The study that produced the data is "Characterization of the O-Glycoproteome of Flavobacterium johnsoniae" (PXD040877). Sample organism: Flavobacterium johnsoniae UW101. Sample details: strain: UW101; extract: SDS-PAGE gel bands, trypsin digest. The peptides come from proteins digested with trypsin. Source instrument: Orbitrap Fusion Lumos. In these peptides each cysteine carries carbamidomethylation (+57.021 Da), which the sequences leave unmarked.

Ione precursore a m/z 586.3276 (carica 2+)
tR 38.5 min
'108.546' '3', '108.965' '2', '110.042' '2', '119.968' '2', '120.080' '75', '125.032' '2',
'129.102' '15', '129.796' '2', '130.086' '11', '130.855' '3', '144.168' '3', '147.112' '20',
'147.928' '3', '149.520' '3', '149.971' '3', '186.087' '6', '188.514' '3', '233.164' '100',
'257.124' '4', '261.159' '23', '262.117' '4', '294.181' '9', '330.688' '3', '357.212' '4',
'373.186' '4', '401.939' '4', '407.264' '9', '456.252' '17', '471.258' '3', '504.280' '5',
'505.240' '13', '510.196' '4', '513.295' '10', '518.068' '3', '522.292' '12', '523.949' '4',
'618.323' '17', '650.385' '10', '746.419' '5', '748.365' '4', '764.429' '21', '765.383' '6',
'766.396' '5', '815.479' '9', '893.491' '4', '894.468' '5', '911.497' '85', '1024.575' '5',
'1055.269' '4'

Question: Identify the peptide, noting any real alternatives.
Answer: FIFNKDLFK (firm)

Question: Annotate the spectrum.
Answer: 233.164 (a2); 911.497 (y7); 120.080 (Imm-F); 261.159 (b2); 764.429 (y6); 147.112 (y1); 456.252 (y7(2+)); 129.102 (y1-H2O); 505.240 (b4-NH3); 522.292 (y4); 130.086 (y1-NH3); 650.385 (y5); 294.181 (y2); 407.264 (y3); 746.419 (y6-H2O); 1024.575 (y8); 894.468 (y7-NH3); 504.280 (y4-H2O); 893.491 (y7-H2O); 357.212 (internal KDL); 748.365 (b6-NH3); 262.117 (internal FN); 471.258 (internal NKDL)

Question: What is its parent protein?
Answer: Hypothetical lipoprotein (Fjoh_0711, A5FM19), residues 156 to 164.

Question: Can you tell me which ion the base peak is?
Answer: Ion: a2. m/z: 233.164. Corresponds to the first 2 residues (FI), charge 1+, minus CO.

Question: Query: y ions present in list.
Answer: y1, y2, y3, y4, y5, y6, y7 and y8.

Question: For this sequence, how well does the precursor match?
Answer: Using the theoretical m/z of 586.3291, one obtains an error of -2.6 ppm.